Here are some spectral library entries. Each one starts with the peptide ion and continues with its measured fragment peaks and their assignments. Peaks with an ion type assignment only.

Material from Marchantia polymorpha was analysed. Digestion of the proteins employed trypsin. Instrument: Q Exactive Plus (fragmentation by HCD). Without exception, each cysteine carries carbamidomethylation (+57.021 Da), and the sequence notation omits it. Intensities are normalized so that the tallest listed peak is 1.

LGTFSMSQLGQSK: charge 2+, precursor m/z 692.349
120.08 ... 0.44 <immonium F> | 129.10 ... 0.38 <y1-H2O> | 130.09 ... 0.15 <y1-NH3> | 147.11 ... 0.28 <y1> | 171.11 ... 0.17 <b2>
234.14 ... 0.18 <y2> | 244.16 ... 0.13 <a3> | 254.15 ... 0.20 <b3-H2O> | 272.16 ... 0.26 <b3> | 419.22 ... 0.46 <b4>
532.31 ... 0.23 <y5> | 598.29 ... 0.23 <y11-H2O²⁺> | 626.80 ... 0.11 <y12-H2O²⁺> | 747.40 ... 0.55 <y7> | 878.44 ... 0.42 <y8>
965.47 ... 1.00 <b9> | 1112.54 ... 0.32 <y10> | 1270.60 ... 0.14 <y12>
Conf.: 99%